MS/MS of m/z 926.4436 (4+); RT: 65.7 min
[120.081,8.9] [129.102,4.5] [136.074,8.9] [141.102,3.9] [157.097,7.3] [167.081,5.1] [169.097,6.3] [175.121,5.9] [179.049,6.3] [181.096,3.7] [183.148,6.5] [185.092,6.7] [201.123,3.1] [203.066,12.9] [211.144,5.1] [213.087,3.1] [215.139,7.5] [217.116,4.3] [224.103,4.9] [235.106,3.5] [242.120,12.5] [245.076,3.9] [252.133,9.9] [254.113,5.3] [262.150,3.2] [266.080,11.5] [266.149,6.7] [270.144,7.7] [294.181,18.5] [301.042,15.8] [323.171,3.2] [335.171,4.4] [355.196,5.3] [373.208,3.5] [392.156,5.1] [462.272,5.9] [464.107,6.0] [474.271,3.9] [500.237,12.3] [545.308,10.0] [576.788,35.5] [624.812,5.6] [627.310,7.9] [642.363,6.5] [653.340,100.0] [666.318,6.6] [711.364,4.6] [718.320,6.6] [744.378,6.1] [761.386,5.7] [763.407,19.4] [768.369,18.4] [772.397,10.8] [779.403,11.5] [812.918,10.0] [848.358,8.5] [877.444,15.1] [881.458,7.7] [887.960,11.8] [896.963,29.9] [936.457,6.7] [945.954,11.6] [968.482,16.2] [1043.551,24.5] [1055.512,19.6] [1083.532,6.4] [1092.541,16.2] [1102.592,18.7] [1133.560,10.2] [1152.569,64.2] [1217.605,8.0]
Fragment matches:
* 120.081 = immonium F
* 141.102 = int(PA-CO)
* 157.097 = int(PS-CO)
* 167.081 = int(PS-H2O)
* 169.097 = int(PA)
* 175.121 = y1
* 183.148 = int(PL-CO)
* 185.092 = int(PS)
* 201.123 = int(SL)
* 211.144 = int(PL)
* 213.087 = int(DP)
* 235.106 = int(FS)
* 245.076 = int(DE)
* 252.133 = int(PAT-H2O)
* 262.150 = y2
* 266.149 = int(PAP)
* 270.144 = int(PAT)
* 392.156 = int(PLT[Phospho])
* 500.237 = int(PSSLD)
* 576.788 = y10++
* 624.812 = b11++
* 627.310 = y11++
* 653.340 = y5
* 666.318 = b6
* 711.364 = y13++
* 761.386 = b7-H2O
* 768.369 = y6
* 779.403 = b7
* 812.918 = b15-H3PO4++
* 881.458 = y7
* 896.963 = b17-H3PO4++
* 945.954 = b17++
* 968.482 = y8
* 1055.512 = y9
* 1092.541 = b20-H3PO4++
* 1133.560 = b10-H2O
* 1152.569 = y10
What it could be:
  ESQLAHIKDEPPPLS[Phospho]PAPLT[Phospho]PATPSSLDPFFSR, 0.90
Mods: phosphorylation on S15 and phosphorylation on T20
Molecular formula: C161H250N40O56P2
Calculated monoisotopic mass: 3701.7420 Da
Precursor error: +0.9 ppm
Share of listed intensity explained: 62%
Bond coverage: 14 of 32
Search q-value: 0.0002
Taxon: Homo sapiens

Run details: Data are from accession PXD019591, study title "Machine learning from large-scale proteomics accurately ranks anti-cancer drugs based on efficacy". The sample originates from Homo sapiens. Proteins were digested with trypsin. Mass spectrometer: Q Exactive Plus.